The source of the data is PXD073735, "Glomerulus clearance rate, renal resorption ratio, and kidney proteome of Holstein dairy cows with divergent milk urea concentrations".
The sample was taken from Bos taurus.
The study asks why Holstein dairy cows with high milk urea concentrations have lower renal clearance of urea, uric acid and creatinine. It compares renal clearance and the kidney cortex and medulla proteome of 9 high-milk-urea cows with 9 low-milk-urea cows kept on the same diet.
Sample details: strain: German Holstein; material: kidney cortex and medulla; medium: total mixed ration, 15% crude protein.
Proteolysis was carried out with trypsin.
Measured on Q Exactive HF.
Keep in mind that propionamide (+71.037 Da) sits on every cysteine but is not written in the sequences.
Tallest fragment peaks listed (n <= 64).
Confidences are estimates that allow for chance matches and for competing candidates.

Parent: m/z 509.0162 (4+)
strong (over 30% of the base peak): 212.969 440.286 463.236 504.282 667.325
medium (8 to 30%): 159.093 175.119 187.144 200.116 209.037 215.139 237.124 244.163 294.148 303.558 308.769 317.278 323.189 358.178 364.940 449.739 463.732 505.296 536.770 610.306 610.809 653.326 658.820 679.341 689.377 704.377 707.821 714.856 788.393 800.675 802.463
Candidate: QDRFAGLHFFNPVPLM(+15.99)K
Posterior probability: 90%
Not ruled out: n/a
Modified residues: oxidation on M16
Explained intensity: 51%
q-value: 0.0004
Precursor neutral mass: 2032.036 Da
Order not fixed by the main ion series: Q1-L7, P12-V13, P14-L15, M16-K17
Ion assignments: 294.15 is y2, 358.18 is b9³⁺, 440.29 is y4-CH4SO, 463.24 is b8²⁺, 504.28 is y4, 536.77 is b9²⁺, 610.31 is b10²⁺, 610.81 is b10²⁺ iso1, 658.82 is b11-NH3²⁺, 667.33 is b11²⁺, 788.39 is b7